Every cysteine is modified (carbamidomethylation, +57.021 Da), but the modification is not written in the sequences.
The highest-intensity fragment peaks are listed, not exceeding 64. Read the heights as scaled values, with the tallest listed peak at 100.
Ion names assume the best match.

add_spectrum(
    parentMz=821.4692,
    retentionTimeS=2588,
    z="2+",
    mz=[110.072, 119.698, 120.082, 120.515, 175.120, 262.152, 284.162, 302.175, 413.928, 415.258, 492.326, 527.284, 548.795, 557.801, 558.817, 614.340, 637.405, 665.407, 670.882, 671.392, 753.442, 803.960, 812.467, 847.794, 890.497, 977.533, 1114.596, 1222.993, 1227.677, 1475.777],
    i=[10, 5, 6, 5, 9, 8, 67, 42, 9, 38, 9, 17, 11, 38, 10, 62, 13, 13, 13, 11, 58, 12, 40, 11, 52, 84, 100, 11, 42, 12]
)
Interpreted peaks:
175.120 y1
262.152 y2
753.442 y6
890.497 y7
977.533 y8
1114.596 y9
557.801 y9++
1227.677 y10
614.340 y10++
670.882 y11++
302.175 b3
415.258 b4
665.407 b6
548.795 y9-H2O++
284.162 b3-H2O
637.405 a6
812.467 parent-H2O++
110.072 H immonium
Proposed sequence: STIILHSHHLQISR
Estimated confidence: near certain, 99%
PTMs: none | Chemical formula: C72H120N24O20 | Precursor error: +7.8 ppm | Explained intensity: 85% | Cleavages seen: 8 of 13 | Protein: Endoplasmic reticulum aminopeptidase 1 (ERAP1, Q9NZ08) | Taxon: Homo sapiens | Precursor neutral mass: 1640.924 Da

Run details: The sample was sourced from Homo sapiens. Peptide fragmentation: HCD.